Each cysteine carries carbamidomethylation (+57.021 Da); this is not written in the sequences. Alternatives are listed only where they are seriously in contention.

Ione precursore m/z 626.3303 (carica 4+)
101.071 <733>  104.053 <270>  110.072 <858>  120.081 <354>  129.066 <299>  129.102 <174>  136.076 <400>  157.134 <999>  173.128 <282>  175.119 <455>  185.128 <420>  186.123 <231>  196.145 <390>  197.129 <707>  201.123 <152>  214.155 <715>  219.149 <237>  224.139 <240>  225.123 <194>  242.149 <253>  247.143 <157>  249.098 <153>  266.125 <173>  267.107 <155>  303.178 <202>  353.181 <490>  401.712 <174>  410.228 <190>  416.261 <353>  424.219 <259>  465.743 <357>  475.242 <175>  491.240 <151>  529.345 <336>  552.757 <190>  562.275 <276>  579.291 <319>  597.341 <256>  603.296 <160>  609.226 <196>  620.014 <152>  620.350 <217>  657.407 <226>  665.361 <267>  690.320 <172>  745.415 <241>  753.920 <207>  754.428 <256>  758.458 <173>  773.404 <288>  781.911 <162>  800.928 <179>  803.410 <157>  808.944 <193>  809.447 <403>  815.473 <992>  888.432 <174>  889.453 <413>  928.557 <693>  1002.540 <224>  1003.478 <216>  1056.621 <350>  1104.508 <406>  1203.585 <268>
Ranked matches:
- AILAQHPDVQIIVTDDGLQHYR: 0.90
Calculated monoisotopic mass: 2501.3027 Da
Explained intensity: 27%
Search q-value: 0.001
Precursor neutral mass: 2501.292 Da
Order not fixed by the main ion series: A1-I2, L3-I12, T14-D15, G17-L18, H20-Y21
Ion assignments: y1 175.12; y3 475.24; y4 603.30; y6 773.40; y7 888.43; y9 1104.51; y9²⁺ 552.76; y10 1203.59; b2 185.13; a2 157.13; Imm-Q 101.07; Imm-H 110.07; Imm-Y 136.08

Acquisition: The sample was digested using trypsin. Tandem mass spectra were obtained on Q Exactive HF by means of HCD fragmentation.